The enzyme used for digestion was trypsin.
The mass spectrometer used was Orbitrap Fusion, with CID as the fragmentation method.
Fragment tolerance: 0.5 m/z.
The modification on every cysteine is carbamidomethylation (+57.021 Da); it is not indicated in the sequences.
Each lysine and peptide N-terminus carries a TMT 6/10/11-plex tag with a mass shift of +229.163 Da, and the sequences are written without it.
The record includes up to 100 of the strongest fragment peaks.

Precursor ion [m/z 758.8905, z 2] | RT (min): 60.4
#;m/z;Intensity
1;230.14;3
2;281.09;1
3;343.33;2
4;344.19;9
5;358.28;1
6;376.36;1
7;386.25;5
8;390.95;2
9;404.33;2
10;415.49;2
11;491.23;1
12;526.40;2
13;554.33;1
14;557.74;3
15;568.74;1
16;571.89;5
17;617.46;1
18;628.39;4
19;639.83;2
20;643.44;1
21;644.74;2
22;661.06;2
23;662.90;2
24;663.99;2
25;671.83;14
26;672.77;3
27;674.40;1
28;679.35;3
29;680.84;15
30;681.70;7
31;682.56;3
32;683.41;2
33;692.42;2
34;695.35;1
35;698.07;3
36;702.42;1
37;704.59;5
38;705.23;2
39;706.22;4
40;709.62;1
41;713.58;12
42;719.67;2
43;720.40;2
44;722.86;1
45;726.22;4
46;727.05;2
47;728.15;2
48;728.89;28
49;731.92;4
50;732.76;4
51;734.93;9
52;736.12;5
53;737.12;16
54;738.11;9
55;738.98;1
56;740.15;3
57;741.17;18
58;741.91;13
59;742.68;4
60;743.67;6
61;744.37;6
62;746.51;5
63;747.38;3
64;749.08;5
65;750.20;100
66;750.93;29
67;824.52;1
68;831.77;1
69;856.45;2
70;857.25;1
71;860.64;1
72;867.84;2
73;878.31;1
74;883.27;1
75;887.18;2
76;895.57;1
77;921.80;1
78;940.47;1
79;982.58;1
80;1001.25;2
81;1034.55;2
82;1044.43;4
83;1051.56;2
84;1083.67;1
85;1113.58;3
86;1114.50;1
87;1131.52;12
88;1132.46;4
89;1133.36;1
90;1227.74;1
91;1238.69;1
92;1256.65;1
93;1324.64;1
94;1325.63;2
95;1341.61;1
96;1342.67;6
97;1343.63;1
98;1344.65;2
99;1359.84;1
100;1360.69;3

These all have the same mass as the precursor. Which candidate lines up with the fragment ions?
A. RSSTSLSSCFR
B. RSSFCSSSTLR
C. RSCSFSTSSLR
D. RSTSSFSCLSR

The answer is RSTSSFSCLSR, option D.

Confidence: almost certain
Interpreted peaks: 750.20 [prec-H2O++] | 671.83 [b10++] | 1131.52 [y10] | 1342.67 [b10] | 386.25 [b1] | 1132.46 [y10 M+1] | 1044.43 [y9] | 1113.58 [y10-H2O] | 856.45 [y7] | 1325.63 [b10-NH3] | 1343.63 [b10 M+1] | 857.25 [y7 M+1]